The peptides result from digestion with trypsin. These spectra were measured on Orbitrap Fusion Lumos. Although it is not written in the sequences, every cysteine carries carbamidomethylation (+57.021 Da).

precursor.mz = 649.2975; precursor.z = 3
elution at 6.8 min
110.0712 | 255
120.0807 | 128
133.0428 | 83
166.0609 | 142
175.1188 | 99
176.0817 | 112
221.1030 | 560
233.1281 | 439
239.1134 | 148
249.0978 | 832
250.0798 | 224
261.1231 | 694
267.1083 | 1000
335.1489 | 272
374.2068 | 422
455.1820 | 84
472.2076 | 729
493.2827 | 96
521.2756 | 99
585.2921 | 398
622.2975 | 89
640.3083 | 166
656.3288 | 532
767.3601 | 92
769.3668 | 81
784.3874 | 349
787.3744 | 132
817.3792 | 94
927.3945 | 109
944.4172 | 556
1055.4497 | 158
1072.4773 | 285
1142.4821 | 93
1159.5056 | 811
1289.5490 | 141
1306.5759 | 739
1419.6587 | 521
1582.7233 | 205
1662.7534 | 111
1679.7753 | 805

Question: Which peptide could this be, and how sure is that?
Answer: EHPYLFSQCQAIHCR [99%]

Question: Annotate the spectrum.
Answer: 267.1083 [b2]; 249.0978 [b2-18]; 1159.5056 [y9]; 1679.7753 [y13]; 1306.5759 [y10]; 472.2076 [y3]; 261.1231 [int(PY)]; 944.4172 [y7]; 656.3288 [y5]; 1419.6587 [y11]; 233.1281 [int(PY-28)]; 374.2068 [int(PYL)]; 585.2921 [y4]; 784.3874 [y6]; 1072.4773 [y8]; 335.1489 [y2]; 110.0712 [immonium H]; 1582.7233 [y12]; 640.3083 [b5]; 1055.4497 [y8-17]; 239.1134 [a2]; 1289.5490 [y10-17]; 787.3744 [b6]; 120.0807 [immonium F]; 1662.7534 [y13-17]; 927.3945 [y7-17]; 175.1188 [y1]; 521.2756 [int(PYLF)]; 1142.4821 [y9-17]; 767.3601 [y6-17]; 622.2975 [b5-18]; 455.1820 [y3-17]; 133.0428 [immonium C(cam)]; 769.3668 [b6-18]

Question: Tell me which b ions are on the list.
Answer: b2, b5 and b6.

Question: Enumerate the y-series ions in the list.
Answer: y1, y2, y3, y4, y5, y6, y7, y8, y9, y10, y11, y12 and y13.

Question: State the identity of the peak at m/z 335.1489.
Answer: The ion at m/z 335.1489 is y2, corresponding to the last 2 residues (CR), charge 1+.

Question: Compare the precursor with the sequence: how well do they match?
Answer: That is an error of -0.8 ppm, since the calculated m/z is 649.2981.